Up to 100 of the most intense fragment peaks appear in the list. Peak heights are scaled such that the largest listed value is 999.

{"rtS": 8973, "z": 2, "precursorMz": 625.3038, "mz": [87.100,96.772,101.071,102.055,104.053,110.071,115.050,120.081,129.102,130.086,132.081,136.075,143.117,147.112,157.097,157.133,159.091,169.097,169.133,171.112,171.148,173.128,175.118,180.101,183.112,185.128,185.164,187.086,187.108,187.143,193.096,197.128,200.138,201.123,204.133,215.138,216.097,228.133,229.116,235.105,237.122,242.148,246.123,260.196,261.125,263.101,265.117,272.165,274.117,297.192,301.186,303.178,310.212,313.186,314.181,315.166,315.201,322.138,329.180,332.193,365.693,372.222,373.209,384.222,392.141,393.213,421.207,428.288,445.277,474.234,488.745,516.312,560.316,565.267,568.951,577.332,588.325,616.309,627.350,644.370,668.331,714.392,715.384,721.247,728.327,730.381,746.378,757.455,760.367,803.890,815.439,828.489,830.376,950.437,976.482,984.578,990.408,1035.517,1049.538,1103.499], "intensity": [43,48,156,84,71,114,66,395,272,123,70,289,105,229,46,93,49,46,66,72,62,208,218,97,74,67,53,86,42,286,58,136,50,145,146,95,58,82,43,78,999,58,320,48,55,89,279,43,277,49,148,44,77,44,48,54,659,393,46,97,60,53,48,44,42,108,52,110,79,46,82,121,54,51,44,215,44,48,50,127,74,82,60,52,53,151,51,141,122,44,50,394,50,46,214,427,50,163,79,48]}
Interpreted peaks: 147.112 (y1+) | 260.196 (y2+) | 577.332 (y5+) | 714.392 (y6+) | 976.482 (y8+) | 488.745 (y8++) | 274.117 (b2+) | 990.408 (b8+) | 1103.499 (b9+) | 129.102 (y1-H2O+) | 130.086 (y1-NH3+) | 246.123 (a2+) | 110.071 (H immonium) | 120.081 (F immonium) | 136.075 (Y immonium) | 159.091 (W immonium)
Matches:
1) SWFDHPGYIK | 95%
Theoretical neutral mass: 1248.5928 Da
Precursor mass error: +0.2 ppm
Share of listed intensity explained: 23%
Cleavages seen: 5 of 9
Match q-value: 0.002
Neutral mass: 1248.593 Da
Order taken from the database: S1-W2, F3-D4, P6-Y8

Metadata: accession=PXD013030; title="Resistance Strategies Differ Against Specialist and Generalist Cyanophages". Sample details: organism: Synechococcus; treatment: cyanophage infection. The proteins were cleaved with trypsin. For these measurements the instrument was Q Exactive and fragmentation was done by HCD.